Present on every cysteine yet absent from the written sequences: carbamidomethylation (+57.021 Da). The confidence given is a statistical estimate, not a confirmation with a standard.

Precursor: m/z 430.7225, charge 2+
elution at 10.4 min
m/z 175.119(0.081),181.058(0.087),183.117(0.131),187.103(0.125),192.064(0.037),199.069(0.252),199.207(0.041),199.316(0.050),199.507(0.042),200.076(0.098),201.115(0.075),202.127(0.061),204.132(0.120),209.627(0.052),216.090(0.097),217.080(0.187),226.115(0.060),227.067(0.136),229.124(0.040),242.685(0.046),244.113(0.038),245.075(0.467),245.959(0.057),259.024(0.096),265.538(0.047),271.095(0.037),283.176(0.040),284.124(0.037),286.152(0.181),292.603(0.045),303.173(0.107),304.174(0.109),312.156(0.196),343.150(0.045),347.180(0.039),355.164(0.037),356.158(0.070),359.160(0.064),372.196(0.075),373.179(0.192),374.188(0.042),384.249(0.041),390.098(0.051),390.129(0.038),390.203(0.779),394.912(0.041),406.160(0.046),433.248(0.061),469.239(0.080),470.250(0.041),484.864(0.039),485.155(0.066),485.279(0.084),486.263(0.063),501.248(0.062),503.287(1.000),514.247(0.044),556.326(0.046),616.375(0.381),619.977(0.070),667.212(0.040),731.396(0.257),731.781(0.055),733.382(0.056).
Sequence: EDILSQR 99%
Theoretical neutral mass: 859.4399 Da | Matched intensity: 55% | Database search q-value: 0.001 | Observed mass: 859.430 Da
Identified fragments:
503.287 y4
390.203 y3
245.075 b2
616.375 y5
731.396 y6
373.179 y3-NH3
217.080 a2
286.152 y2-NH3
227.067 b2-H2O
303.173 y2
485.279 y4-H2O
175.119 y1
372.196 y3-H2O
486.263 y4-NH3
374.188 y3-NH3 iso1

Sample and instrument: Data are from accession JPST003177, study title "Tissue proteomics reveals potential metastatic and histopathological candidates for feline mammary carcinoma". The study profiles the tissue proteome of feline mammary carcinoma to find candidate markers of metastasis and of histological grade and type. Tumour tissues from cats with metastatic and non-metastatic carcinoma, of various grades and types, were analysed by shotgun LC-MS/MS, with control tissues for comparison. Most samples were injected several times. The proteins had been digested by trypsin.